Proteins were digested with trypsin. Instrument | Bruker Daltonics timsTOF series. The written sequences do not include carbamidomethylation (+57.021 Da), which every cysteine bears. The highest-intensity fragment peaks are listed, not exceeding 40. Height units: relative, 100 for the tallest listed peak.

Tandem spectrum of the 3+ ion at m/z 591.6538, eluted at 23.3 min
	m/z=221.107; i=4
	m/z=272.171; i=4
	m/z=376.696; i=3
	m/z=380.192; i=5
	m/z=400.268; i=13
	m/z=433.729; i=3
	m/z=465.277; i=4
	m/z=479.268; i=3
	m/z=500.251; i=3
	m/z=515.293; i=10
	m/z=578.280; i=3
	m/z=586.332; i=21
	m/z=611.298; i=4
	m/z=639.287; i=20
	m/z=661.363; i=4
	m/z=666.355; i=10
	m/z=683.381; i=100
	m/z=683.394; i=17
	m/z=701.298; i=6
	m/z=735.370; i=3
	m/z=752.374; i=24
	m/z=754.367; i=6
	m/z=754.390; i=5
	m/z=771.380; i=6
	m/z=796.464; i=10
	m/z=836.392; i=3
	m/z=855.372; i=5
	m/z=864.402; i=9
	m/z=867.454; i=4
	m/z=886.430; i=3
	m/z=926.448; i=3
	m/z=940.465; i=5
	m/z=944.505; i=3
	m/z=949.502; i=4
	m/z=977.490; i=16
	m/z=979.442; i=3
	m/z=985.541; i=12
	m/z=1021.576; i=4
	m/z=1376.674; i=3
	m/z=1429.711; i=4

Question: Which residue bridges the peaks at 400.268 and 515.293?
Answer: Gap 115.025: aspartate (D), residue mass 115.027.

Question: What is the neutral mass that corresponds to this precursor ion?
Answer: 1771.940 Da, i.e. (m/z − 1.00728) × 3.

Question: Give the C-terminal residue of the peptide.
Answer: Arginine [R].

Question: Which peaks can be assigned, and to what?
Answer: [(272.171, "y2"), (376.696, "b6(2+)"), (380.192, "internal-LEH"), (400.268, "y3"), (515.293, "y4"), (586.332, "y5"), (666.355, "y6-NH3"), (683.381, "y6"), (752.374, "b6"), (796.464, "y7"), (977.490, "b8"), (1021.576, "y9")]

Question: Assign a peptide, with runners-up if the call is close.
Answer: ILEHVCPQIPADKPR
Confidence: confident, 99%
Other possibilities: n/a

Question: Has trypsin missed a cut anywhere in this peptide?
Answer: The peptide contains none.

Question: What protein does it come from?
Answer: Queuine tRNA-ribosyltransferase (tgt, P0A849, Escherichia coli), residues 227 to 241.